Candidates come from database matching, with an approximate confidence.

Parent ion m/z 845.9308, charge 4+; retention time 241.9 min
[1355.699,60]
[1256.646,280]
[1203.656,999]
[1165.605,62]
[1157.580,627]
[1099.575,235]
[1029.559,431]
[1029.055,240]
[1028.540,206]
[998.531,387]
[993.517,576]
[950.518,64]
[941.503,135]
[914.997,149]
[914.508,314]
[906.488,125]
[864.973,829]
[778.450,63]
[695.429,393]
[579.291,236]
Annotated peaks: 906.488 (y8), 993.517 (y9 +S), 1203.656 (y11 +PI), 1028.540 (b9), 1157.580 (b10 +E), 579.291 (b10++), 1256.646 (b11 +V), 1355.699 (b12 +V)
Putative IDs:
* KLIAETDAWEVVTFEDASTAPISYMRPVAAV, tentative, 60%
* something unlisted, tentative, 40%

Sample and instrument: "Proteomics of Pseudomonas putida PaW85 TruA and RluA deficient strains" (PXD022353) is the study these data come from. Species of origin: Pseudomonas putida KT2440. Recorded for this sample: strain: PaW85 (KT2440 isogenic); material: whole cells; genotype: wild type; medium: M9 glucose + casamino acids; time: mid-log phase. The proteins underwent trypsin digestion. The mass spectrometer was LTQ Orbitrap XL.